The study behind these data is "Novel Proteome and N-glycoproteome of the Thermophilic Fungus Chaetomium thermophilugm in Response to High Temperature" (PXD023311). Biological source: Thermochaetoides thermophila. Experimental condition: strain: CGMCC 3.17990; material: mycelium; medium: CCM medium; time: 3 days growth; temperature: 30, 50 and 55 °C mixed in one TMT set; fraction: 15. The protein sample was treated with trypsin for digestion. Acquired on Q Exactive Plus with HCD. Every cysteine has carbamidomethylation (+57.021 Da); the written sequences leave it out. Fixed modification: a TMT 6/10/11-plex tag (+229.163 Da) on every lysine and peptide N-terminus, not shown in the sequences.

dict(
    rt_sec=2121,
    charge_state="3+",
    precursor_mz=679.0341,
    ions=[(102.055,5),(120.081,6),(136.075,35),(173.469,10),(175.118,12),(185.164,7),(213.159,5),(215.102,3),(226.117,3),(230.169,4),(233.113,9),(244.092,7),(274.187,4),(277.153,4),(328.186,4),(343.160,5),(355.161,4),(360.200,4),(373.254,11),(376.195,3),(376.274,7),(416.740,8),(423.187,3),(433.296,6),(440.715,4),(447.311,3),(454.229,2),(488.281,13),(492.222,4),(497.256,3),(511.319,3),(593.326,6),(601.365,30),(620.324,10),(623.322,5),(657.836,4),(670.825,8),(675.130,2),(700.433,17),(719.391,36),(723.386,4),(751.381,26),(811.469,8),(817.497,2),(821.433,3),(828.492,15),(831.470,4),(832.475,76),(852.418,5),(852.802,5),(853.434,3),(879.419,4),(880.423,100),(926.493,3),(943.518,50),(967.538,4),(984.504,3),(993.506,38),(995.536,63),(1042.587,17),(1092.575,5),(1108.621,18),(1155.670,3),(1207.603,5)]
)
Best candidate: YTEGAELVDQVLDVVR
Assignment confidence: 0.99
Formula: C87[13C]4H148N21[15N]O30 | Calculated mass: 2034.0836 Da | Precursor mass error: -1.5 ppm | Share of listed intensity explained: 56% | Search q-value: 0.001 | Organism: Chaetomium thermophilum | Precursor neutral mass: 2034.080 Da | Stretches of unproven order: Y1-E3, G4-A5
Fragment assignments:
102.055,E immonium
136.075,Y immonium
175.118,y(1)
185.164,internal LV-CO
213.159,internal LV
215.102,internal VD
230.169,whole tag
244.092,internal DQ
274.187,y(2)
328.186,internal LVD
343.160,internal VDQ
373.254,y(3)
488.281,y(4)
601.365,y(5)
623.322,b(3)
700.433,y(6)
723.386,a(5)
751.381,b(5)
811.469,y(7)-NH3
828.492,y(7)
880.423,b(6)
926.493,y(8)-NH3
943.518,y(8)
993.506,b(7)
1042.587,y(9)
1092.575,b(8)
1155.670,y(10)
1207.603,b(9)